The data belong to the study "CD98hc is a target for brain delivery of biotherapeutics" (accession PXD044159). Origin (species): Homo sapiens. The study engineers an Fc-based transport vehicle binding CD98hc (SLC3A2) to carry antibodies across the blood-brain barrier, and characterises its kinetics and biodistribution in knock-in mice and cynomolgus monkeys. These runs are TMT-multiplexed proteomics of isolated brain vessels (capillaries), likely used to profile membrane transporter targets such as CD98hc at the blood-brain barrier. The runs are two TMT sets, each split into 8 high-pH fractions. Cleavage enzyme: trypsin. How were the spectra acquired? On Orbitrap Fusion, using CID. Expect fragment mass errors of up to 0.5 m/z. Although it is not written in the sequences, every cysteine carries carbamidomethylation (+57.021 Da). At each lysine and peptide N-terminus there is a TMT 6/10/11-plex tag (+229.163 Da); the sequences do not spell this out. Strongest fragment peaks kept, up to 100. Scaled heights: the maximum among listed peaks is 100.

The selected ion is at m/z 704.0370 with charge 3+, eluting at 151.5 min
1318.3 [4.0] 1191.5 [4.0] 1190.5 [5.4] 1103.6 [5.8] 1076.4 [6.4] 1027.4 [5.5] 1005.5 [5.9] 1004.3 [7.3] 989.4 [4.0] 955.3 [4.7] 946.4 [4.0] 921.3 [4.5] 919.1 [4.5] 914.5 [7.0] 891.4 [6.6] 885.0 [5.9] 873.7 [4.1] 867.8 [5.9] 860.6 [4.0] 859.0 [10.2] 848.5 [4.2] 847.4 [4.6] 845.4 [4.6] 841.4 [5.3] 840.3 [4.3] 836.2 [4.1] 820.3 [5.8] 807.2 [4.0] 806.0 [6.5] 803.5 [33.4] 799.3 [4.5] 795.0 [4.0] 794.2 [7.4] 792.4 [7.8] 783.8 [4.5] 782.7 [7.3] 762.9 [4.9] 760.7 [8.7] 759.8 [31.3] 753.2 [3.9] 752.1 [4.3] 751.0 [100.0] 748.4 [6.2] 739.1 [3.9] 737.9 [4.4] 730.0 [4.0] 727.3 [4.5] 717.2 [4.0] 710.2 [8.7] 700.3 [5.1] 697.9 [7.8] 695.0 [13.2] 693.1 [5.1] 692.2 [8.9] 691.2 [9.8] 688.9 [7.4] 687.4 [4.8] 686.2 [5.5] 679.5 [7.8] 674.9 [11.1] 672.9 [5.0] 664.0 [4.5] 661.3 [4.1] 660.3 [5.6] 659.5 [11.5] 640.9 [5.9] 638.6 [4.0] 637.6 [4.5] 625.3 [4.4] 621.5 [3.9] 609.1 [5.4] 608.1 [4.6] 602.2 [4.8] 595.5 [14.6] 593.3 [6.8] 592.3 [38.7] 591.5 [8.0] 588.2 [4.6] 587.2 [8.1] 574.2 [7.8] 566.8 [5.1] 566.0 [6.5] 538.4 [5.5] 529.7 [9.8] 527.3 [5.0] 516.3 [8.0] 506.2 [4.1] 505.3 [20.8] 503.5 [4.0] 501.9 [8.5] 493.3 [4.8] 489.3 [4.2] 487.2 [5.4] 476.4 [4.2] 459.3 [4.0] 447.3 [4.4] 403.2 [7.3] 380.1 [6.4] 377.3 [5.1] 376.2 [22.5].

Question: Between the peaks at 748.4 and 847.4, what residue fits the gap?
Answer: The peaks are 99.0 apart, matching valine (V) with residue mass 99.1.

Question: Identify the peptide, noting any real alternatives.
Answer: EEEMVASALETVSEK
Estimated confidence: very strong, 99%

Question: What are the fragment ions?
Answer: 376.2 y1 +K | 505.3 y2 +E | 592.3 y3 +S | 792.4 y5 +TV | 748.4 b4 | 847.4 b5 +V | 1076.4 b8 +ASA | 595.5 b9++ +L | 710.2 b11++ +ET | 759.8 b12++ +V | 803.5 b13++ +S | 487.2 y2-H2O | 529.7 b8-H2O++ | 751.0 b12-H2O++ | 859.0 b14-H2O++ | 377.3 y1 iso1 | 506.2 y2 iso1 | 593.3 y3 iso1

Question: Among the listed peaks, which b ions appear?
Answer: b4, b5, b8, b9, b11, b12 and b13.

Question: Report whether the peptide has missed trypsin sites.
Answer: Count: 0.

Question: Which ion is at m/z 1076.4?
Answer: m/z 1076.4 is b8: the first 8 residues (EEEMVASA), charge 1+.

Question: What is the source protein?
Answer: Vacuolar protein-sorting-associated protein 36 (VPS36, Q86VN1), residues 320 to 334.